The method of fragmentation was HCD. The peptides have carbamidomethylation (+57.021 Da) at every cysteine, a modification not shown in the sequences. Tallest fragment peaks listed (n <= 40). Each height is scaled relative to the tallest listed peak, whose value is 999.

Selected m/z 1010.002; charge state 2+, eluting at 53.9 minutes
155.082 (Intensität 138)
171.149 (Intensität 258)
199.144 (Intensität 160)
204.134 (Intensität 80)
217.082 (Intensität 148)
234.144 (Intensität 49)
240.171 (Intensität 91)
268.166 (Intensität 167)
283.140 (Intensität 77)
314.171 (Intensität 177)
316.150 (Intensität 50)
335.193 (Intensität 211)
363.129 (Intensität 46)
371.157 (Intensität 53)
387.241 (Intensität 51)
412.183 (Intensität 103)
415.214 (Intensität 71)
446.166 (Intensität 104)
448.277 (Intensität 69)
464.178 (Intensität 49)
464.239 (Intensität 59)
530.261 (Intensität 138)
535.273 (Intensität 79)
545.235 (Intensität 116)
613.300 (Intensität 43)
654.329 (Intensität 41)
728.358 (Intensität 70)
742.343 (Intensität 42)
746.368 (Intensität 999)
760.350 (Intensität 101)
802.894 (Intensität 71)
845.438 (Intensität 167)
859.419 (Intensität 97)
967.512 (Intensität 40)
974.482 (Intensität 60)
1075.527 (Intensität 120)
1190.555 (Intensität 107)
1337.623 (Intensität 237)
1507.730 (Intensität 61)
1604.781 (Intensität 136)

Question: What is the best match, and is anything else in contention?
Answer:
1. VVDTPGIFDTEVPNAETSK	99%

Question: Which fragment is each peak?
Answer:
- 155.082: internal PG
- 171.149: a2
- 199.144: b2
- 217.082: internal DT
- 234.144: y2
- 268.166: internal PGI
- 283.140: internal PNA
- 314.171: b3
- 316.150: internal VDT
- 335.193: y3
- 371.157: internal DTPG
- 412.183: internal PNAE
- 415.214: b4
- 464.239: y4
- 530.261: internal PGIFD
- 535.273: y5
- 728.358: y7-H2O
- 746.368: y7
- 802.894: y15++
- 845.438: y8
- 974.482: y9
- 1075.527: y10
- 1190.555: y11
- 1337.623: y12
- 1507.730: y14
- 1604.781: y15

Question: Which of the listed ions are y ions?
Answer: y2, y3, y4, y5, y7, y8, y9, y10, y11, y12, y14 and y15.

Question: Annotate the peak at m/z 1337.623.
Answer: m/z 1337.623 is labelled y12, which refers to the last 12 residues (FDTEVPNAETSK), charge 1+.